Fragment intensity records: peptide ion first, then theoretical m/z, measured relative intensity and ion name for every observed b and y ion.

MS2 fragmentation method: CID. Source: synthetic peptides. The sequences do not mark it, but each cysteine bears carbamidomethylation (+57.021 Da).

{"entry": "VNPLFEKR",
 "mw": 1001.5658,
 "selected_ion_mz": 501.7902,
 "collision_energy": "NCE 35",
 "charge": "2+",
 "mz": [175.1190, 214.1186, 303.2139, 311.1714, 395.2345, 424.2554, 432.2565, 452.2560, 579.3250, 692.4090, 700.3665, 789.4617],
 "abundance": [6.0, 11.0, 15.0, 1.0, 100.0, 2.0, 3.0, 14.0, 11.0, 3.0, 5.0, 41.0],
 "label": ["y1", "b2", "y2", "b3", "y6²⁺", "b4", "y3", "y7²⁺", "y4", "y5", "b6", "y6"]}

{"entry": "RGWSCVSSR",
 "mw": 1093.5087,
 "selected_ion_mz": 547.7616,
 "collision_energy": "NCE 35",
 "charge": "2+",
 "mz": [175.1190, 214.1299, 244.1242, 262.1510, 324.1396, 349.1830, 373.6738, 400.2092, 417.1898, 441.2003, 448.2514, 460.7058, 469.7111, 487.2412, 608.2820, 647.2719, 695.3141, 746.3403, 833.3723, 881.3934, 920.4043, 938.4149],
 "abundance": [24.0, 3.0, 3.0, 5.0, 2.0, 9.0, 2.0, 7.0, 4.0, 3.0, 10.0, 3.0, 3.0, 13.0, 9.0, 29.0, 22.0, 63.0, 52.0, 26.0, 52.0, 100.0],
 "label": ["y1", "b2", "b4²⁺", "y2", "b5²⁺", "y3", "b6²⁺", "b3", "b7²⁺", "y7²⁺", "y4", "b8²⁺", "y8²⁺", "b4", "y5", "b5", "y6", "b6", "b7", "y7", "b8", "y8"]}

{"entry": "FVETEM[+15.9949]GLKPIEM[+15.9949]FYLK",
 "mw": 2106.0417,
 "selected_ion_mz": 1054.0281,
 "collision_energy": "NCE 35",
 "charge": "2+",
 "mz": [376.1867, 423.2602, 477.2344, 570.3286, 606.2770, 677.8756, 717.3640, 751.3933, 753.3124, 769.3675, 810.3339, 815.9146, 842.9017, 846.4066, 866.4384, 923.4179, 924.4333, 930.9597, 959.4907, 980.9754, 1056.5435, 1184.6384, 1261.6497, 1297.7224, 1354.7439, 1390.6923, 1501.7793, 1537.7277, 1684.7961, 1847.8594, 1960.9435],
 "abundance": [5.9, 23.5, 5.9, 29.4, 17.7, 23.5, 47.1, 41.2, 11.8, 17.7, 11.8, 11.8, 23.5, 52.9, 100.0, 70.6, 41.2, 52.9, 5.9, 23.5, 29.4, 94.1, 29.4, 17.7, 47.1, 41.2, 23.5, 11.8, 11.8, 17.7, 11.8],
 "label": ["b3", "y3", "b4", "y4", "b5", "y11²⁺", "y5", "y12²⁺", "b6", "b13²⁺", "b7", "y13²⁺", "b14²⁺", "y6", "y14²⁺", "b8", "b15²⁺", "y15²⁺", "y7", "b16²⁺", "y8", "y9", "b11", "y10", "y11", "b12", "y12", "b13", "b14", "b15", "b16"]}

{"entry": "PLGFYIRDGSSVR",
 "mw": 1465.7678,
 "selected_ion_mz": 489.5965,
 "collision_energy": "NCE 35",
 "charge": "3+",
 "mz": [211.1441, 445.2462, 526.7778, 600.3120, 620.2998, 628.8228, 685.3647],
 "abundance": [4.0, 1.0, 5.0, 2.0, 1.0, 100.0, 29.0],
 "label": ["b2", "y8²⁺", "y9²⁺", "y10²⁺", "y6", "y11²⁺", "y12²⁺"]}

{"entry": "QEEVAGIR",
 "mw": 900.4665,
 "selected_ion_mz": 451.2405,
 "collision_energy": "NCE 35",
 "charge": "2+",
 "mz": [175.1190, 258.1085, 288.2030, 322.6899, 345.2245, 387.1510, 416.2616, 486.2195, 515.3300, 557.2566, 644.3726, 727.3621],
 "abundance": [24.0, 9.0, 8.0, 4.0, 79.0, 3.0, 100.0, 2.0, 17.0, 2.0, 16.0, 2.0],
 "label": ["y1", "b2", "y2", "y6²⁺", "y3", "b3", "y4", "b4", "y5", "b5", "y6", "b7"]}

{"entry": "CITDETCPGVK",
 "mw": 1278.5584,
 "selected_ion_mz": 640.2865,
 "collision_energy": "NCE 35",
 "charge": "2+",
 "mz": [246.1812, 274.1220, 303.2027, 375.1697, 400.2554, 453.2053, 490.1966, 503.7291, 560.2861, 619.2392, 661.3338, 720.2869, 790.3763, 880.3175, 905.4033, 977.3703, 1006.4510, 1133.4602],
 "abundance": [40.0, 23.0, 3.0, 12.0, 38.0, 1.0, 8.0, 3.0, 22.0, 20.0, 27.0, 7.0, 15.0, 12.0, 24.0, 1.0, 100.0, 10.0],
 "label": ["y2", "b2", "y3", "b3", "y4", "y8²⁺", "b4", "y9²⁺", "y5", "b5", "y6", "b6", "y7", "b7", "y8", "b8", "y9", "b10"]}